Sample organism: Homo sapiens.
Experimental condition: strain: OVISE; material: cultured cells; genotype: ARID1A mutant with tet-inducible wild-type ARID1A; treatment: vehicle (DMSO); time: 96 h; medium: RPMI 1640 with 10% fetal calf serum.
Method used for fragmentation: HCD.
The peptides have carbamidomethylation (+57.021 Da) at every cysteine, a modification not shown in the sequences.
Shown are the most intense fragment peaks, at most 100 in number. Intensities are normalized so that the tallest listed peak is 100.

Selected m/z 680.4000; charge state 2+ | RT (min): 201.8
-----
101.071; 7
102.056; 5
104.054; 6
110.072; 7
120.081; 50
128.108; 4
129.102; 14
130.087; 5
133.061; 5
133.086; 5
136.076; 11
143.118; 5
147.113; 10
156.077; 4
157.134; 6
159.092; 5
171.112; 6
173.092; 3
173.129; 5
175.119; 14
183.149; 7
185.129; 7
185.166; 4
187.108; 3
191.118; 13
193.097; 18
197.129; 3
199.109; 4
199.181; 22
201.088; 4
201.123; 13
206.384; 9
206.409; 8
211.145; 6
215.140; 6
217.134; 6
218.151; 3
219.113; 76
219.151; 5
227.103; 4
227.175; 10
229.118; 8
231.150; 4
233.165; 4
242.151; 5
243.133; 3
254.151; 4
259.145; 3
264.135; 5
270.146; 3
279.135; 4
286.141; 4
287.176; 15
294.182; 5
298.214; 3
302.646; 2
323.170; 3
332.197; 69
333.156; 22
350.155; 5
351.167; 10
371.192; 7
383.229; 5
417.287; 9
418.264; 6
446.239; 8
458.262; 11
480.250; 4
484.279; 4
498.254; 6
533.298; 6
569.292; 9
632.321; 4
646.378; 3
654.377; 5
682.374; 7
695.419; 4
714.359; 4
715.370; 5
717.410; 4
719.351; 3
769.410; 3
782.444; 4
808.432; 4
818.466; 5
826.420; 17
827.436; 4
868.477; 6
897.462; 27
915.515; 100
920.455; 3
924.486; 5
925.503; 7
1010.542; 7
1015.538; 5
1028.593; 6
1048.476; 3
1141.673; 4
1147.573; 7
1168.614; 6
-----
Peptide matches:
#1 FALLPTALDALSK (50%)
#2 FALIPTALDALSK (50%)
Peak identities, assuming the first: 120.081: F immonium; 129.102: y1-H2O; 130.087: y1-NH3; 147.113: y1; 191.118: a2; 219.113: b2; 270.146: internal-PTA; 298.214: internal-ALL; 332.197: b3; 371.192: internal-ALDA; 383.229: internal-LPTA; 418.264: y4; 458.262: y9^2+; 498.254: internal-PTALD; 533.298: y5; 569.292: internal-PTALDA; 646.378: y6; 717.410: y7; 818.466: y8; 915.515: y9; 1028.593: y10; 1141.673: y11